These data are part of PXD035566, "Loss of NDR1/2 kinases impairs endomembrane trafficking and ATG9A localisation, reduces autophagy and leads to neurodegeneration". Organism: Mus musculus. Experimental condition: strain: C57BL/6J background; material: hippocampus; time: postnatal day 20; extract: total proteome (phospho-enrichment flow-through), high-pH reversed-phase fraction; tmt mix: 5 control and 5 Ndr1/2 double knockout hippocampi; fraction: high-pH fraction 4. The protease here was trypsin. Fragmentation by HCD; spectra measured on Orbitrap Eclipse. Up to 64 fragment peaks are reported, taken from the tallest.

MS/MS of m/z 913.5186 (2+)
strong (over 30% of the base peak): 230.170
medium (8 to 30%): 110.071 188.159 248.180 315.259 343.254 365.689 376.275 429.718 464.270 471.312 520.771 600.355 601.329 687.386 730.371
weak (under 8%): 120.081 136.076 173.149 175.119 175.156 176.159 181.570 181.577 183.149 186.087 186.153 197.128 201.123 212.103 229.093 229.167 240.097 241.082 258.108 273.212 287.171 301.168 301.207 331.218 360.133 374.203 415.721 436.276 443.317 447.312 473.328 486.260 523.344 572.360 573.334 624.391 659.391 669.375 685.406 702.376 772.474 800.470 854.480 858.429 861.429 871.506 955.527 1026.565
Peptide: [+229.1629]-LQESLATTETFK[+229.1629]
Reliability: 99%
Calculated monoisotopic mass: 1825.0239 Da
Mass error: -0.7 ppm
Backbone bonds with an ion: 10 of 11
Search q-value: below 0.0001
From protein: Long-chain fatty acid transport protein 3 (Slc27a3, O88561)
Residues: 608-619
Taxon: Mus musculus
Order taken from the database: T8-E9
Peak labels: 120.081: imm(F), 230.170: whole tag, 315.259: a1, 343.254: b1, 376.275: y1, 443.317: a2, 471.312: b2, 523.344: y2, 572.360: a3, 600.355: b3, 624.391: y3, 659.391: a4, 669.375: b4-18, 687.386: b4, 772.474: a5, 800.470: b5, 854.480: y5, 871.506: b6, 955.527: y6, 1026.565: y7